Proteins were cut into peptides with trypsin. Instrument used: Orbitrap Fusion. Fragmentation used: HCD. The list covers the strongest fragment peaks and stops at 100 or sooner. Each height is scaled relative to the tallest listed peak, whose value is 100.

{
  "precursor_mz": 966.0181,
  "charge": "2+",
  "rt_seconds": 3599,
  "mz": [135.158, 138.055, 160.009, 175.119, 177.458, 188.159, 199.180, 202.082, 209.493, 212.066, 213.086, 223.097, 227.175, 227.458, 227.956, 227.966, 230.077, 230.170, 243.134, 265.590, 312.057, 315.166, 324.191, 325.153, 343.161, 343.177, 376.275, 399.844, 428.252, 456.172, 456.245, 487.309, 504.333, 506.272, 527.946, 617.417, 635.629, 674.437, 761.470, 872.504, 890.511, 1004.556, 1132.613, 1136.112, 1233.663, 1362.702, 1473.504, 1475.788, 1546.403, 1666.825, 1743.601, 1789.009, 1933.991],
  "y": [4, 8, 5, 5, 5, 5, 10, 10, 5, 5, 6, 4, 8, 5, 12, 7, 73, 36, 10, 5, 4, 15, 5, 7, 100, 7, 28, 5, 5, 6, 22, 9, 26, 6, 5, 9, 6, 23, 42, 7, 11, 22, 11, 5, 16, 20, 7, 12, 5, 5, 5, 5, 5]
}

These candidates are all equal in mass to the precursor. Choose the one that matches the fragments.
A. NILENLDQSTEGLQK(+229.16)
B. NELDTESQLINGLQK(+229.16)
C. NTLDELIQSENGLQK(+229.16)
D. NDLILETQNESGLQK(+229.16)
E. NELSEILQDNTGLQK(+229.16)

Choice D, NDLILETQNESGLQK(+229.16). Matching b and y ions: 4 for A, 4 for B, 6 for C, 14 for D and 6 for E.

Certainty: secure, 99%
Explained peaks: 376.28 y1+, 504.33 y2+, 617.42 y3+, 674.44 y4+, 761.47 y5+, 890.51 y6+, 1004.56 y7+, 1132.61 y8+, 1233.66 y9+, 1362.70 y10+, 1475.79 y11+, 230.08 b2+, 343.16 b3+, 456.25 b4+, 487.31 y2-NH3+, 872.50 y6-H2O+, 212.07 b2-H2O+, 325.15 b3-H2O+, 202.08 a2+, 315.17 a3+, 428.25 a4+, 199.18 int. LI-CO, 227.18 int. LI, 243.13 int. LE, 230.17 whole tag